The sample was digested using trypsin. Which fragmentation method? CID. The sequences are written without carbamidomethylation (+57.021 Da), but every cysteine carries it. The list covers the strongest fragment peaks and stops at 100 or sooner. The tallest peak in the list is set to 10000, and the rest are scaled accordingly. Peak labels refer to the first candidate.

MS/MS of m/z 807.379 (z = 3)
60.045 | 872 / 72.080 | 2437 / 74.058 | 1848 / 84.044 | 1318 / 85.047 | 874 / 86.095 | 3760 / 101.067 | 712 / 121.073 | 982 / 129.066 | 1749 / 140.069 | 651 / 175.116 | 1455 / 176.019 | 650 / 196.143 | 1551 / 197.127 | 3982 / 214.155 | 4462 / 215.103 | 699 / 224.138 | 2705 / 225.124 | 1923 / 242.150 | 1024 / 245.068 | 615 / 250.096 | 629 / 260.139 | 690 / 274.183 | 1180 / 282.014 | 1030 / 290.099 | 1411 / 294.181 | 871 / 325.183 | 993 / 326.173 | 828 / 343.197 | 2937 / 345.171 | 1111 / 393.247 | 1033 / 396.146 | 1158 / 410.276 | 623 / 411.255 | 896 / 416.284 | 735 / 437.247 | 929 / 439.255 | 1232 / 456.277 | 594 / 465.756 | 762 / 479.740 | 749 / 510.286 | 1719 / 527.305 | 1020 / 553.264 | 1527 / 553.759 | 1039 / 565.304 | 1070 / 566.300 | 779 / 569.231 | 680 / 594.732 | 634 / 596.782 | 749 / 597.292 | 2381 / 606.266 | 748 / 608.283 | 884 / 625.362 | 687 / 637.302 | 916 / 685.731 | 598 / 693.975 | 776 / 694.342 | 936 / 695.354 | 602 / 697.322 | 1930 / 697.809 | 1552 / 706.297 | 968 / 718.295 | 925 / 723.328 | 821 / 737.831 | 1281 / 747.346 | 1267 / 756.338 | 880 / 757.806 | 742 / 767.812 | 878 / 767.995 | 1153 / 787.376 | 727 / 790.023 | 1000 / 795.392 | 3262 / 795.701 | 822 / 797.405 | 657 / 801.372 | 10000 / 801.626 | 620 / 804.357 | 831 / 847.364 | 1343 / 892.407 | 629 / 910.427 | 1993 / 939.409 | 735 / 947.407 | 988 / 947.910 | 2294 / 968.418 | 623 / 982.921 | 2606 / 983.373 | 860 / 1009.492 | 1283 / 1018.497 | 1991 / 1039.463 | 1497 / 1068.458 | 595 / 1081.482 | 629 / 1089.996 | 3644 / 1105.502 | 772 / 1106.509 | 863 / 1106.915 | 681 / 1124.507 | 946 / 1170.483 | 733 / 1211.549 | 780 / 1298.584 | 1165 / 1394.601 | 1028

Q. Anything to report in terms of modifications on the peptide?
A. No reportable modification.

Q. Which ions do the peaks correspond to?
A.
* 60.045 = Imm-S
* 72.080 = Imm-V
* 74.058 = Imm-T
* 84.044 = Imm-E-H2O
* 86.095 = Imm-L/I
* 175.116 = y1+
* 214.155 = a2+
* 215.103 = internal-DV
* 224.138 = b2-H2O+
* 225.124 = b2-NH3+
* 242.150 = b2+
* 274.183 = y2+
* 290.099 = internal-SSD
* 325.183 = b3-H2O+
* 326.173 = b3-NH3+
* 343.197 = b3+
* 396.146 = internal-EHE
* 437.247 = y3+
* 439.255 = b4-NH3+
* 456.277 = b4+
* 510.286 = b5-NH3+
* 553.264 = b10-NH3++
* 553.759 = y9-H2O++
* 565.304 = y4+
* 596.782 = b11-NH3++
* 606.266 = y10++
* 694.342 = y5+
* 697.322 = b13-H2O++
* 697.809 = b13-NH3++
* 747.346 = b14-NH3++
* 795.392 = y6+
* 801.372 = parent-H2O+++
* 804.357 = b15-H2O++
* 847.364 = y14++
* 892.407 = y7-H2O+
* 910.427 = y7+
* 947.407 = y16++
* 982.921 = y17++
* 1009.492 = y8+
* 1039.463 = y18++
* 1081.482 = y19-NH3++
* 1089.996 = y19++
* 1105.502 = b10-NH3+
* 1106.509 = y9-H2O+
* 1124.507 = y9+
* 1211.549 = y10+
* 1298.584 = y11+
* 1394.601 = b13-NH3+

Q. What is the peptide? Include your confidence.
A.
#1 QLTIAAEHEESSDVDTEQYVR	near certain

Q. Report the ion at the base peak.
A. m/z 801.372 is due to parent-H2O+++, that is, the whole peptide after loss of water.

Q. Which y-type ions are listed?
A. y1, y2, y3, y4, y5, y6, y7, y8, y9, y10, y11, y14, y16, y17, y18 and y19.